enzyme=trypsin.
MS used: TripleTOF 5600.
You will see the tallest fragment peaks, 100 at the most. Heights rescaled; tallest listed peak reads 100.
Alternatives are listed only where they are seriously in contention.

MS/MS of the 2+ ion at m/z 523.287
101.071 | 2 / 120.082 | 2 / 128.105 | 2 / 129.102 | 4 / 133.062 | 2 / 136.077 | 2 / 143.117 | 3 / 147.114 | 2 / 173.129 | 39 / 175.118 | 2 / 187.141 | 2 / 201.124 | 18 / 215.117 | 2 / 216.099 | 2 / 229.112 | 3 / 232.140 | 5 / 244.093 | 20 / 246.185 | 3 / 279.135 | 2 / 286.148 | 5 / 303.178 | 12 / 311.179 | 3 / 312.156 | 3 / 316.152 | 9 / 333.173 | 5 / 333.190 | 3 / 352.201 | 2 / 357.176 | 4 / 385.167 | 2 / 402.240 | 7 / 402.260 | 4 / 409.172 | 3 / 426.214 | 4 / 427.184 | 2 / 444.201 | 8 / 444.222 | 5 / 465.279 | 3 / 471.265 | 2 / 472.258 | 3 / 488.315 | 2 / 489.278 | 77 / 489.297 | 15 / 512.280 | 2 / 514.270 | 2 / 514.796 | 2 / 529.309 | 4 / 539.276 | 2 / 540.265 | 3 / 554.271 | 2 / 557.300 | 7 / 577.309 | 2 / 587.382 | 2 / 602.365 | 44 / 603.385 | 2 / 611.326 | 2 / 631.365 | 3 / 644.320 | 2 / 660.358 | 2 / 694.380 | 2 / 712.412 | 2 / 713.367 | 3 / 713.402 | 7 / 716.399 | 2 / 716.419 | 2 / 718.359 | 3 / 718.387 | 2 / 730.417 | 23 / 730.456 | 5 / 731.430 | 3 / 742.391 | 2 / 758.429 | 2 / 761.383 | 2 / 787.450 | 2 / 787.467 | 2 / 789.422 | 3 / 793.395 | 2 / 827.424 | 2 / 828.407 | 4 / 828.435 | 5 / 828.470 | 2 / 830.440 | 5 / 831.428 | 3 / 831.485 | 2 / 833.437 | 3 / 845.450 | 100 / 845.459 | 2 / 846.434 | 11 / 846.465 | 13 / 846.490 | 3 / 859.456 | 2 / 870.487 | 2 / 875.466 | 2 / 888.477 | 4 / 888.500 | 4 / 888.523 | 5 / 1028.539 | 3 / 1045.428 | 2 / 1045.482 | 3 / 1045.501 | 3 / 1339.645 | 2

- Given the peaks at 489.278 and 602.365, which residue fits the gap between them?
  That is a gap of 113.087, so it matches leucine or isoleucine (L/I) (residue mass 113.084).

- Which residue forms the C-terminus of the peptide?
  Residue: arginine (R).

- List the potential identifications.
  SIDQISVAGR, probability 99%

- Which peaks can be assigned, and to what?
  immonium Q at 101.07, a2 at 173.13, y1 at 175.12, b2 at 201.12, y2-17 at 215.12, DQ-28 internal at 216.10, y2 at 232.14, DQ internal at 244.09, y3-17 at 286.15, y3 at 303.18, b3 at 316.15, IDQ internal at 357.18, y4 at 402.24, b4-17 at 427.18, b4 at 444.20, y5-18 at 471.27, y5-17 at 472.26, y5 at 489.28, p-18^2+ at 514.27, b5-18 at 539.28, b5-17 at 540.27, b5 at 557.30, y6 at 602.37, b6 at 644.32, y7-18 at 712.41, y7-17 at 713.40, y7 at 730.42, y8-18 at 827.42, y8-17 at 828.44, y8 at 845.45

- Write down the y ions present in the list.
  y1, y2, y3, y4, y5, y6, y7 and y8.